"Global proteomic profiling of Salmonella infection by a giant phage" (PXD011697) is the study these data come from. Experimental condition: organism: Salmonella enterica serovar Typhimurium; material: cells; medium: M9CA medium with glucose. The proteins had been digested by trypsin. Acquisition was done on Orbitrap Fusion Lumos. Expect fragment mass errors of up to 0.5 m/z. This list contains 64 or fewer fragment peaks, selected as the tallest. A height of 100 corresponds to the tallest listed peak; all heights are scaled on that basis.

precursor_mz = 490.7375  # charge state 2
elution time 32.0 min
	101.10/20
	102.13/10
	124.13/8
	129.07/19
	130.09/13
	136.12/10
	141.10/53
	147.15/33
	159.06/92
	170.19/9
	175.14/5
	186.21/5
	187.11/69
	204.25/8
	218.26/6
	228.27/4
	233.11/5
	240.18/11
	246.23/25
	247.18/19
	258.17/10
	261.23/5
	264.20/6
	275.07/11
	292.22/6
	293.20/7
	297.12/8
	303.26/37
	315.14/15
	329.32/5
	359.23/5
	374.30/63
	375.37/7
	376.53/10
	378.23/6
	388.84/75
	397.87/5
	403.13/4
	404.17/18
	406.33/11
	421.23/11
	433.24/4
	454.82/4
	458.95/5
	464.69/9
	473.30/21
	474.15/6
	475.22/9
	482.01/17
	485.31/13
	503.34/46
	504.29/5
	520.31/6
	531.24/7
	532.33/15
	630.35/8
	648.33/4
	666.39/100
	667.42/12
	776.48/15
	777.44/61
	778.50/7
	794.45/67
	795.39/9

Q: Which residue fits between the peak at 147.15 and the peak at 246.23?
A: The interval measures 99.08 and matches valine (V), residue mass 99.07.

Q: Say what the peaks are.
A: 129.07 y1-H2O, 136.12 immonium Y, 147.15 y1, 159.06 a2, 187.11 b2, 228.27 y2-H2O, 246.23 y2, 297.12 b3-H2O, 303.26 y3, 315.14 b3, 374.30 y4, 375.37 y4 isotope, 397.87 y7++, 482.01 prec-H2O++, 485.31 y5-H2O, 503.34 y5, 504.29 y5 isotope, 648.33 y6-H2O, 666.39 y6, 667.42 y6 isotope, 776.48 y7-H2O, 777.44 y7-NH3, 778.50 y7-NH3 isotope, 794.45 y7, 795.39 y7 isotope

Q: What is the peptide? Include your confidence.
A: GEQYEAGVK
Estimated confidence: 99%
Other possibilities: none in contention

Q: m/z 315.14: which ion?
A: Peak at m/z 315.14, assigned b3: the first 3 residues (GEQ), charge 1+.

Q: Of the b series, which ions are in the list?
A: b2 and b3.

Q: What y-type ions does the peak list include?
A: y1, y2, y3, y4, y5, y6 and y7.

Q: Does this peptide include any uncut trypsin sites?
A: No missed cleavages.